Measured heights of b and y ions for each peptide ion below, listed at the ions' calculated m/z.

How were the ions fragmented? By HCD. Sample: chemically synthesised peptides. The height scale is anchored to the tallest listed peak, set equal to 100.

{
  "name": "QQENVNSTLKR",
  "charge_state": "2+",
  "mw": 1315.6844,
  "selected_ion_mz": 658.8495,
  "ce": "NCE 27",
  "mz": [718.42, 1060.57, 175.12, 817.49, 931.53, 257.12, 604.38],
  "i": [100, 80, 60, 40, 40, 20, 20],
  "label": ["y6", "y9", "y1", "y7", "y8", "b2", "y5"]
}

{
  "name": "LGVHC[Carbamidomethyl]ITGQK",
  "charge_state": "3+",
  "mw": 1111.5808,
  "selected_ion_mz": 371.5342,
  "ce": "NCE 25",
  "mz": [500.26, 422.21, 706.36, 433.24, 471.74, 147.11, 332.19, 546.32, 843.41, 567.27, 171.11, 275.17, 483.74, 204.12, 353.68, 407.24, 680.35],
  "i": [100, 65, 22, 18, 11, 9, 9, 8, 8, 6, 3, 2, 2, 1, 1, 1, 1],
  "label": ["y9(2+)", "y7(2+)", "y6", "y4", "y8(2+)", "y1", "y3", "y5", "y7", "b5", "b2", "y2", "b9(2+)", "b4(2+)", "y6(2+)", "b4", "b6"]
}

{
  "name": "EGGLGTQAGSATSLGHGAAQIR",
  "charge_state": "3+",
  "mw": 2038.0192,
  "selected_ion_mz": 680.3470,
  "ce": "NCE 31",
  "mz": [663.35, 698.87, 809.44, 615.36, 841.93, 244.09, 752.42, 175.12, 813.42, 1009.55, 762.90, 1110.60, 555.80, 376.71, 634.84, 591.32, 922.52, 505.28, 1325.69, 487.30, 558.34, 405.22, 1181.64, 187.07, 357.18, 643.30, 1396.73, 288.20, 1268.67, 416.26, 461.76, 858.40, 515.25, 812.39],
  "i": [100, 85, 70, 57, 52, 41, 35, 31, 24, 24, 23, 23, 22, 19, 19, 18, 17, 14, 14, 11, 11, 9, 9, 8, 8, 7, 7, 6, 6, 5, 5, 5, 4, 4],
  "label": ["y14(2+)", "y15(2+)", "y8", "y6", "y18(2+)", "b3", "y7", "y1", "y17(2+)", "y10", "y16(2+)", "y11", "y11(2+)", "y7(2+)", "y13(2+)", "y12(2+)", "y9", "y10(2+)", "y14", "y4", "y5", "y8(2+)", "y12", "b2", "b4", "b7", "y15", "y2", "y13", "y3", "y9(2+)", "b10", "b6", "b19(2+)"]
}

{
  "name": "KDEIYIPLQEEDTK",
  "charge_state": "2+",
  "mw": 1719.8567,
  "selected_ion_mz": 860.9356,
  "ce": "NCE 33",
  "mz": [959.47, 244.13, 762.40, 649.32, 248.16, 373.17, 486.26, 1072.55, 621.27, 1235.62, 492.23, 147.11, 363.19, 749.33, 862.42, 859.46, 1348.70],
  "i": [100, 23, 22, 20, 19, 17, 16, 14, 11, 10, 9, 7, 7, 7, 5, 2, 2],
  "label": ["y8", "b2", "b6", "b5", "y2", "b3", "b4", "y9", "y5", "y10", "y4", "y1", "y3", "y6", "y7", "b7", "y11"]
}

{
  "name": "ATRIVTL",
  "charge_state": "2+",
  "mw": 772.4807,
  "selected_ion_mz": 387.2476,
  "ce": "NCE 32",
  "mz": [541.35, 132.10, 329.19, 442.28, 233.15, 642.39, 601.40, 702.45, 173.09, 321.70, 271.18, 221.64],
  "i": [100, 80, 74, 61, 52, 42, 12, 10, 5, 4, 2, 1],
  "label": ["b5", "y1", "b3", "b4", "y2", "b6", "y5", "y6", "b2", "b6(2+)", "b5(2+)", "b4(2+)"]
}

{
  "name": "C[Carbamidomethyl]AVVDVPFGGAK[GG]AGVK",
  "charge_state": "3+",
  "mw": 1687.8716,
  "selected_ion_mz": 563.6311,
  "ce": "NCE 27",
  "mz": [523.29, 801.46, 644.31, 545.24, 1045.58, 331.14, 948.53, 232.08, 744.44, 679.88, 401.23, 572.83, 729.41, 147.11, 374.24, 430.21, 372.72, 616.38, 687.41, 630.34, 741.36, 303.20, 344.21, 474.77, 1259.67, 246.18, 764.93],
  "i": [100, 53, 37, 35, 33, 29, 24, 23, 14, 11, 10, 10, 8, 7, 6, 6, 5, 5, 5, 4, 4, 3, 3, 3, 2, 1, 1],
  "label": ["y10(2+)", "y8", "b6", "b5", "y10", "b3", "y9", "b2", "y7", "y13(2+)", "y8(2+)", "y11(2+)", "y14(2+)", "y1", "y4", "b4", "y7(2+)", "y5", "y6", "y12(2+)", "b7", "y3", "y6(2+)", "y9(2+)", "y12", "y2", "y15(2+)"]
}